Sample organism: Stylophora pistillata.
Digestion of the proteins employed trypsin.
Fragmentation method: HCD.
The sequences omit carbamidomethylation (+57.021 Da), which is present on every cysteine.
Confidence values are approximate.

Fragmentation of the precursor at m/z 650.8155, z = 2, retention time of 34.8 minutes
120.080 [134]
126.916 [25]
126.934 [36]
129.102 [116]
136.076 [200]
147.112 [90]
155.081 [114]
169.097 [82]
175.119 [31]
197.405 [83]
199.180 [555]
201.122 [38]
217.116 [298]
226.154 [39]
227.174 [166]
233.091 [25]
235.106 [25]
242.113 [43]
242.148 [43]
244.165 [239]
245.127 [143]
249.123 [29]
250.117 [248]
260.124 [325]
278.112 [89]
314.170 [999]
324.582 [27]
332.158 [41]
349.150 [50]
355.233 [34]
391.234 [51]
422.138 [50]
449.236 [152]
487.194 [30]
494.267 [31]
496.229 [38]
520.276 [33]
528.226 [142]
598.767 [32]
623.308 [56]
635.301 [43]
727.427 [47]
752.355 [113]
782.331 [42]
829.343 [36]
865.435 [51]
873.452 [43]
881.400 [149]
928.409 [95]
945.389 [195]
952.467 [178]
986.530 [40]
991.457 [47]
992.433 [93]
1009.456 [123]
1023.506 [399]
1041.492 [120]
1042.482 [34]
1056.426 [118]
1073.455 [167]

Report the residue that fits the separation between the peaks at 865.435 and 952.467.
Gap 87.032: serine (S), residue mass 87.032.

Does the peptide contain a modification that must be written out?
No, nothing to report.

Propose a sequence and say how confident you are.
NYASLEETFAR, highly likely, 95%

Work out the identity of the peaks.
mz,ion
1023.506,y9
250.117,a2
136.076,immonium Y
952.467,y8
120.080,immonium F
752.355,y6
278.112,b2
623.308,y5
865.435,y7
349.150,b3
175.119,y1
494.267,y4
Likely co-fragmented peptide: LIQYM(ox)DEFPK, charge 2, m/z 650.32; its peaks: y1 147.112, b2 227.174, y2 244.165, b3 355.233, y3 391.234, y4 520.276, y5 635.301, y6 782.331, y8 1073.455